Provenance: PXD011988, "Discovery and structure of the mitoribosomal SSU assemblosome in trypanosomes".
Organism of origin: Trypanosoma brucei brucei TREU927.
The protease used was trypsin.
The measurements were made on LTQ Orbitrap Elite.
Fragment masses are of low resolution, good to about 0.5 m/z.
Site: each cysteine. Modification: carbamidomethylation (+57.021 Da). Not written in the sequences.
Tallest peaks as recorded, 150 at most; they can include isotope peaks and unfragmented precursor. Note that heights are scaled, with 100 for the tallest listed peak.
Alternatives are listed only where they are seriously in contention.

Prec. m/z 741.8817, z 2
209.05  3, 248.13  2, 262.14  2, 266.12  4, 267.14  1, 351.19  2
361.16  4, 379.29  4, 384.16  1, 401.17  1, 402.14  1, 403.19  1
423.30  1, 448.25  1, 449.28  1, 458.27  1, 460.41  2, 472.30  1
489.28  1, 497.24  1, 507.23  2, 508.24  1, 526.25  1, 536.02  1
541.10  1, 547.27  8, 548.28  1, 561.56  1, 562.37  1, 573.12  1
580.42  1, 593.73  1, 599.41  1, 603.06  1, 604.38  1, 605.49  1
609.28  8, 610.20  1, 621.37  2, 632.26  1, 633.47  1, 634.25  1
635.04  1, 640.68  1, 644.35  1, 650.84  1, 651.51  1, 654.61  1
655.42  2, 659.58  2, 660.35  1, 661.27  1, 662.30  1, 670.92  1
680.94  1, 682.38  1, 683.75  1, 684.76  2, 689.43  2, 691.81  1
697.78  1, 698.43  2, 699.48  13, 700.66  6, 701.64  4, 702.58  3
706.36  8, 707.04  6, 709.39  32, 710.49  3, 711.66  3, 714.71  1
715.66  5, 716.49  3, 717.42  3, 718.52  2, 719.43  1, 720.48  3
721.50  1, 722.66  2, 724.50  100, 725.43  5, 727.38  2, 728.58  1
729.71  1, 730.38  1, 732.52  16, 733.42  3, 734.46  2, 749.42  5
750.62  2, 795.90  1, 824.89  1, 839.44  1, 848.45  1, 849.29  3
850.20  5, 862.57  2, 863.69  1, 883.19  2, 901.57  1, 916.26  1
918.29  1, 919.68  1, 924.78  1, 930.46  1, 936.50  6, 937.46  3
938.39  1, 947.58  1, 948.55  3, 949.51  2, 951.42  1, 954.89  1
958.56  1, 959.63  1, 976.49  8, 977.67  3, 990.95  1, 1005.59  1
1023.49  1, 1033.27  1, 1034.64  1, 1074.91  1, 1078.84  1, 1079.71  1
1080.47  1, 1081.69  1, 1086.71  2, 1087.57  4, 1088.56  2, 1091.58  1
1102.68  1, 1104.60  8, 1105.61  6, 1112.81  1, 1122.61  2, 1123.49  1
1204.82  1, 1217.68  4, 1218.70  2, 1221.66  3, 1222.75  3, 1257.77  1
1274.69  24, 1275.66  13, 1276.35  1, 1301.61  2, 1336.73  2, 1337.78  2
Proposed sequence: AHGIQNISDSVVDK
Reliability: confident
Runners-up: nothing close
Modifications: none
Elemental formula: C62H103N19O23
Theoretical neutral mass: 1481.7474 Da
Intensity explained: 29%
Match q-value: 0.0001
Protein's organism: Trypanosoma brucei
Residues whose order the peaks leave open: N6-I7, S8-D9, S10-V11
Peaks accounted for: 209.05: b2, 262.14: y2, 266.12: b3, 379.29: b4, 547.27: y5, 548.28: y5 M+1, 609.28: y11(2+), 706.36: y13(2+), 734.46: b7, 749.42: y7, 750.62: y7 M+1, 936.50: b9, 937.46: b9 M+1, 976.49: y9, 977.67: y9 M+1, 1086.71: y10-18, 1087.57: y10-17, 1088.56: y10-17 M+1, 1104.60: y10, 1122.61: b11, 1123.49: b11 M+1, 1217.68: y11, 1218.70: y11 M+1, 1221.66: b12, 1274.69: y12, 1275.66: y12 M+1, 1336.73: b13, 1337.78: b13 M+1